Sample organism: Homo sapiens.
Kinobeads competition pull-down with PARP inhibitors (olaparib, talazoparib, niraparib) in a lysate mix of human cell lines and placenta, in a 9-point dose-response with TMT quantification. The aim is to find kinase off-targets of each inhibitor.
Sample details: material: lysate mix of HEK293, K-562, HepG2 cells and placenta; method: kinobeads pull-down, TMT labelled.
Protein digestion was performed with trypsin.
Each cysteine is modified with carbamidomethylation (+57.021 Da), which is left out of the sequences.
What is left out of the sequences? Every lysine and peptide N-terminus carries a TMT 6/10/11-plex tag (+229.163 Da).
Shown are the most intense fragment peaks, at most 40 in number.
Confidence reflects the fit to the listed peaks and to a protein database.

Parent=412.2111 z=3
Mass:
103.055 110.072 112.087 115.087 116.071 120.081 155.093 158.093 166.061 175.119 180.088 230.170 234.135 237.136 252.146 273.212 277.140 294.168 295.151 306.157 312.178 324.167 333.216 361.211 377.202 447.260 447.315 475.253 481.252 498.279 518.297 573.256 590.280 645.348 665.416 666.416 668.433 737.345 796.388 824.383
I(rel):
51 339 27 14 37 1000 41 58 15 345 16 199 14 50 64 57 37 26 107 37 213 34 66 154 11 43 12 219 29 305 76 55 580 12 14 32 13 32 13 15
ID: MNDFSVHR (prob. 0.99)
Modified residues: only the fixed ones; Chemical formula: C50[13C]4H84N15[15N]O15S; Monoisotopic mass: 1233.6127 Da; Backbone bonds with an ion: 7 of 7; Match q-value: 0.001; Protein match: Beta-adrenergic receptor kinase 1 (GRK2, P25098); Species: Homo sapiens; Measured neutral mass: 1233.611 Da; Residues the ladder does not order: none
Fragment matches: immonium H at 110.072, immonium R-NH3 at 112.087, immonium F at 120.081, y1-NH3 at 158.093, y1 at 175.119, tag ion at 230.170, VH internal at 237.136, y2-H2O at 294.168, y2-NH3 at 295.151, SVH-H2O internal at 306.157, y2 at 312.178, SVH internal at 324.167, a1 at 333.216, b1 at 361.211, a2 at 447.260, b2 at 475.253, y4-NH3 at 481.252, y4 at 498.279, b3-NH3 at 573.256, b3 at 590.280, y5 at 645.348, b4 at 737.345, a5 at 796.388, b5 at 824.383